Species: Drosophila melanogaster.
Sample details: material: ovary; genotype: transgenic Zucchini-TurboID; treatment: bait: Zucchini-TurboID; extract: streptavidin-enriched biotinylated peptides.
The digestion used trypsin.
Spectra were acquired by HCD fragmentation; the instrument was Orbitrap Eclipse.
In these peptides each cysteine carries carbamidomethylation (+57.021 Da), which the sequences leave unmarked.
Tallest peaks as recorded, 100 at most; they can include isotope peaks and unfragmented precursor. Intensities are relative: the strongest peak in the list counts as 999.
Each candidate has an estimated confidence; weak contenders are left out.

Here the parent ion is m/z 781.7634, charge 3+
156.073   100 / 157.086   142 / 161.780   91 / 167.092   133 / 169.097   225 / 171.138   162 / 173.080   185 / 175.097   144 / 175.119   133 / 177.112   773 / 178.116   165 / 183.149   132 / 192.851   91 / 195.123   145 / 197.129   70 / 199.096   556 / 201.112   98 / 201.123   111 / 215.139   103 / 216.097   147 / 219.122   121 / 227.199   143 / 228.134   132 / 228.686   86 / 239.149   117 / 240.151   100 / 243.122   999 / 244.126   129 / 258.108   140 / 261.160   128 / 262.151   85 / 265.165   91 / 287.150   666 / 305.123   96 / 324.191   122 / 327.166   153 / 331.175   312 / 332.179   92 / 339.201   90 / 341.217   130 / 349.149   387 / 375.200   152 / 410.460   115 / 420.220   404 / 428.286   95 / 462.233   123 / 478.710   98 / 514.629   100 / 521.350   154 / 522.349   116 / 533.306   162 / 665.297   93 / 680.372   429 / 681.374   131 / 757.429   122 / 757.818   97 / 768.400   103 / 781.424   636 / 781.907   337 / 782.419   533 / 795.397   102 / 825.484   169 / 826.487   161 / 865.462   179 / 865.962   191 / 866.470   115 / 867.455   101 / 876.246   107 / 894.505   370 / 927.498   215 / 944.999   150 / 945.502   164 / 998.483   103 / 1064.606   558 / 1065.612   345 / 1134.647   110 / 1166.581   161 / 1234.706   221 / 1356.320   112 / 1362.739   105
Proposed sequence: NSFLYGISGGIGIGLLTFLGTSR
Match confidence: 99%
Mods: none
Calculated monoisotopic mass: 2342.2634 Da
Intensity explained: 25%
Bond coverage: 12 of 22
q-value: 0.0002
Protein match: Cytochrome c oxidase assembly protein COX20, mitochondrial (l(3)87Df, Q9VG00)
Protein positions: 27-49
Organism: Drosophila melanogaster
Order not shown by the fragments: N1-F3, Y5-I7, S8-I11, G14-L15, L16-T17, G20-T21
Assignments: 175.119 y1, 228.134 GGI internal, 262.151 y2, 341.217 GIGI internal, 349.149 b3, 420.220 y4, 462.233 b4, 533.306 y5, 665.297 b6-NH3, 680.372 y6, 681.374 y6 isotope, 795.397 b7, 894.505 y8, 1064.606 y10, 1065.612 y10 isotope, 1166.581 b12, 1234.706 y12